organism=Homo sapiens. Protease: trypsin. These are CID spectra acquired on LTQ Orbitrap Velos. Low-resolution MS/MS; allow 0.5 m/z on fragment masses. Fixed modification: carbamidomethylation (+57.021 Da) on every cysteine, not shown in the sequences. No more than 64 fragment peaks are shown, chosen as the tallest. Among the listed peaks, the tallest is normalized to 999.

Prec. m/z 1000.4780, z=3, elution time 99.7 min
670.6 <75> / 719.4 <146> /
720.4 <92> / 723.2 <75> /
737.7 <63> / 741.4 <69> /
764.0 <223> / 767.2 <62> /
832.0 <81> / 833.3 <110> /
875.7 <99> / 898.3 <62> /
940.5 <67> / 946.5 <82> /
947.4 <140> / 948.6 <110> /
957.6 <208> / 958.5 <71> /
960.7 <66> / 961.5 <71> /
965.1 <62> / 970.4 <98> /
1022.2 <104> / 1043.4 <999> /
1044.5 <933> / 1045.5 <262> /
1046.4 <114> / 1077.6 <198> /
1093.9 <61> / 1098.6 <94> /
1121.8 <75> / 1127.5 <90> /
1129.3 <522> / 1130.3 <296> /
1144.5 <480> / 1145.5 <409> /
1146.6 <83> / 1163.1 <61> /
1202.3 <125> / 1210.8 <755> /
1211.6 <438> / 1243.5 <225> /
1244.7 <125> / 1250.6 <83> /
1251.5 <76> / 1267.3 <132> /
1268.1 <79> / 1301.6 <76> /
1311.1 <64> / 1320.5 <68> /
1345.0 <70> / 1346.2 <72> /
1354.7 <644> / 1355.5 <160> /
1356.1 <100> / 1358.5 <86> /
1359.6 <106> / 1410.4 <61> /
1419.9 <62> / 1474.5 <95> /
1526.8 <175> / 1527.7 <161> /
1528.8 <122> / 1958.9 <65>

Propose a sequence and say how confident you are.
  YESSLYSQEYSK(+8.01)PADVTPLNGFSEGSK(+8.01)	99%

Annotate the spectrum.
1043.4 is y10; 1210.8 is y22²⁺; 1129.3 is y21²⁺; 1144.5 is y11; 1145.5 is y11 M+1; 1243.5 is y12 or b22²⁺; 764.0 is y15²⁺; 1526.8 is y15; 1527.7 is y15 M+1; 719.4 is y7; 1267.3 is y23²⁺; 833.3 is y8; 875.7 is y17²⁺; 970.4 is b17-NH3²⁺ or b17-H2O²⁺; 1127.5 is y11-NH3; 1358.5 is y13; 1250.6 is b10; 946.5 is y9; 832.0 is y16²⁺; 1301.6 is y24-H2O²⁺; 1251.5 is b10 M+1; 1345.0 is y25-H2O²⁺; 1320.5 is b11-NH3; 1311.1 is y24²⁺

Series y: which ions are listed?
y7, y8, y9, y10, y11, y13, y15, y16, y17, y21, y22, y23 and y24.

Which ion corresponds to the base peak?
That's y10 at m/z 1043.4, in other words the last 10 residues (PLNGFSEGSK), charge 1+.